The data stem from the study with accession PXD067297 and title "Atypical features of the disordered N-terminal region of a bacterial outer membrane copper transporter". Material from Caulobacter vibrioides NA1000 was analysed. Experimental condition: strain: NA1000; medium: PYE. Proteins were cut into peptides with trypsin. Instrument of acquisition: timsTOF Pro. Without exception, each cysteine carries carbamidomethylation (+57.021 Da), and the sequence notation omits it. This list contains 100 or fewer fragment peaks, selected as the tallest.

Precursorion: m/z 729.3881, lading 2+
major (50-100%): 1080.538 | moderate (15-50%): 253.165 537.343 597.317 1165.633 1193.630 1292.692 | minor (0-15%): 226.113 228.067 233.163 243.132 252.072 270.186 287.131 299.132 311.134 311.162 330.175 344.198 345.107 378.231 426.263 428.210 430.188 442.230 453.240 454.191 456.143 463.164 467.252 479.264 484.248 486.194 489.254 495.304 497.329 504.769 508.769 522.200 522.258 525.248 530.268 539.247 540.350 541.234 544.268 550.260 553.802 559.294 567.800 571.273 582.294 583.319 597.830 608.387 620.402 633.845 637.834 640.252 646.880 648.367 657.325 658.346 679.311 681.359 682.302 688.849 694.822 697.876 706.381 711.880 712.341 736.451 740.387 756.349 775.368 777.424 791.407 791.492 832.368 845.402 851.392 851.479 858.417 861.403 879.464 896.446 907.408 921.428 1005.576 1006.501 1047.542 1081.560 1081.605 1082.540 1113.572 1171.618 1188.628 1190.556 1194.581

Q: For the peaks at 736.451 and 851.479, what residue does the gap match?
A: The residue mass of aspartate (D) is 115.027, which matches the gap of 115.028.

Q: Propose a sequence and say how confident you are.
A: IRPAVAQDGGDIVF
Estimated probability: 0.99

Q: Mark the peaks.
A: {"b11": 1080.538, "b12": 1193.630, "a12": 1165.633, "b12^2": 597.317, "b13": 1292.692, "b5": 537.343, "b2-17": 253.165, "b7": 736.451, "b8": 851.479, "y3": 378.231, "b6": 608.387, "y8-18": 832.368, "b13-18^2": 637.834, "y9": 921.428}

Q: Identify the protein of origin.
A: Mitochondrial-type Fe-S cluster assembly protein NFU (CCNA_00060, A0A0H3C5V1), residues 127 to 140.

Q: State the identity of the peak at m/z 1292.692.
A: The peak at m/z 1292.692 is assigned to b13, which represents the first 13 residues (IRPAVAQDGGDIV), charge 1+.

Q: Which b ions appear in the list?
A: b5, b6, b7, b8, b11, b12 and b13.

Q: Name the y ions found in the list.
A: y3 and y9.